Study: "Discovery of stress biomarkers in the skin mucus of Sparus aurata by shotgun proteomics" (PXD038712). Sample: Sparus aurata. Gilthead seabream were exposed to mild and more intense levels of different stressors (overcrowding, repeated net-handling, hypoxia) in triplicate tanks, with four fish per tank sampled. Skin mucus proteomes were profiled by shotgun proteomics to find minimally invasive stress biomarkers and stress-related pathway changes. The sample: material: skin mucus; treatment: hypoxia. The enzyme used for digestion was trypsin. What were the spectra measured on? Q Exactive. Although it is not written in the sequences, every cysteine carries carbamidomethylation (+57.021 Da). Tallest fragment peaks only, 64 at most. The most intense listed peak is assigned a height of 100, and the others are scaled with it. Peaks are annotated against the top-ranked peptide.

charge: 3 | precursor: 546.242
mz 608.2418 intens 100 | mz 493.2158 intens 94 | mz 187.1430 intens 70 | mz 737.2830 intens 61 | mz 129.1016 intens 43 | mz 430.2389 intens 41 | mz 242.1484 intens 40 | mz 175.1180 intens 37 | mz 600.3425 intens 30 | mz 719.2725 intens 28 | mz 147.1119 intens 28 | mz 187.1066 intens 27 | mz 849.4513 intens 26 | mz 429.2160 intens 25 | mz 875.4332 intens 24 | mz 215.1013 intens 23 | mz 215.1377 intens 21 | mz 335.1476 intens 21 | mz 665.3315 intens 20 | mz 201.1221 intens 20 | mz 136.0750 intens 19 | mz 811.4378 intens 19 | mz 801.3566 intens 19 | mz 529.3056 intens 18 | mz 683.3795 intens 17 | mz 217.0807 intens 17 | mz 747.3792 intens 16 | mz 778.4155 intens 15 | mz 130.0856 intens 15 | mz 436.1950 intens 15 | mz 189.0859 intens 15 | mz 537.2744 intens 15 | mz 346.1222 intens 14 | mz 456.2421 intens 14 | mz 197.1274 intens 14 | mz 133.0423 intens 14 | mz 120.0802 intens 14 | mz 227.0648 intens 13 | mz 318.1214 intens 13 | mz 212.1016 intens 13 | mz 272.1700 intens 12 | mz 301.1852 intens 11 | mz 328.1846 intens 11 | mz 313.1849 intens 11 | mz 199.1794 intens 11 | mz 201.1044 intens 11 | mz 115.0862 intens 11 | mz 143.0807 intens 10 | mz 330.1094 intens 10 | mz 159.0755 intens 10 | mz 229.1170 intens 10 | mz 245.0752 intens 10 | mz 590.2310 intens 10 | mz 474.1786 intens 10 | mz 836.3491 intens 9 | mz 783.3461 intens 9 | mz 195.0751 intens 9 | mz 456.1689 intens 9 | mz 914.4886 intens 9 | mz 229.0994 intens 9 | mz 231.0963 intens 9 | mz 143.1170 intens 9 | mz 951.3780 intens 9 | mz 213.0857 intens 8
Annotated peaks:
175.1180 → y1 +R
335.1476 → y2 +C
436.1950 → y3 +T
493.2158 → y4 +G
608.2418 → y5 +D
737.2830 → y6 +E
836.3491 → y7 +V
951.3780 → y8 +D
215.1013 → b2 +VD
328.1846 → b3 +I
456.2421 → b4 +Q
801.3566 → b7 +TED
318.1214 → y2-NH3
590.2310 → y5-H2O
719.2725 → y6-H2O
783.3461 → b7-H2O
187.1066 → a2
346.1222 → internal TED
474.1786 → internal QTED
133.0423 → imm C(cam)
Candidate sequences:
  VDIQTEDVEDGTCR: 99%
Modifications: only the fixed ones
Calculated mass: 1635.7046 Da
Explained intensity: 40%
Cleavages seen: 11 of 13
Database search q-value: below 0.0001
Protein match: Filamin B (FLNB, A0A671XTP3)
Protein positions: 2030-2043
Probable second peptide in the scan: TLQM[+15.9949]AVSAPR, charge 2, m/z 545.29; its peaks: b2 215.1377, y2 272.1700, y4 430.2389, y5 529.3056, y6 600.3425, y7 747.3792, y8 875.4332